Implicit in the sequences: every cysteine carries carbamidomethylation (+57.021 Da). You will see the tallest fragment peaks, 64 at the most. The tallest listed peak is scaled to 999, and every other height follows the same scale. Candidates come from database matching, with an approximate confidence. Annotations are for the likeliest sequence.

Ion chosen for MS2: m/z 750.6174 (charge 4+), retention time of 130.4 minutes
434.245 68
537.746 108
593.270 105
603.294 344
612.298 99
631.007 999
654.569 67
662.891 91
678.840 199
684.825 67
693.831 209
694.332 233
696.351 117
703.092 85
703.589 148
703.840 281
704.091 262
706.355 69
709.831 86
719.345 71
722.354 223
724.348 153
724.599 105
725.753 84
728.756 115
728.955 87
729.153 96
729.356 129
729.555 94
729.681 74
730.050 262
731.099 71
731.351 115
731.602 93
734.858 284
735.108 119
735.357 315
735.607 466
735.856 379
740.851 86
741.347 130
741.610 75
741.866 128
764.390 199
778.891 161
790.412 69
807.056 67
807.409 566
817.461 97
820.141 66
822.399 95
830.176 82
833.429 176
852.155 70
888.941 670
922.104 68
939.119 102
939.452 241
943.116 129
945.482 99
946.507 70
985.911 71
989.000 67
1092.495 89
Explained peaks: 888.941 = y16++ | 807.409 = y15++ | 603.294 = b11-H2O++ | 694.332 = b12++ iso1 | 693.831 = b12++ | 678.840 = y12++ | 778.891 = b14++ | 612.298 = b11++ | 945.482 = y17++ | 822.399 = b15++ | 1092.495 = b10-H2O | 434.245 = y7++ | 684.825 = b12-H2O++ | 989.000 = y18++
Suggested sequence: RTDSIYEASSLYGISAM[+15.9949]DGVPFTLHPR
Est. probability: 0.90
PTMs: oxidation on M17; Chemical formula: C132H203N35O43S; Monoisotopic mass: 2998.4495 Da; Error: -3.0 ppm; Intensity explained: 28%; Backbone bonds with an ion: 7 of 26; Observed mass: 2998.440 Da; Order not fixed by the main ion series: R1-S9, G13-I14, A16-V20, P21-R27

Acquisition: The analysed material came from Mus musculus. The sample: material: hippocampal synaptosomes; treatment: DSSO cross-linking. For digestion, trypsin was used. The instrument in this experiment was LTQ Orbitrap; ions were fragmented by CID.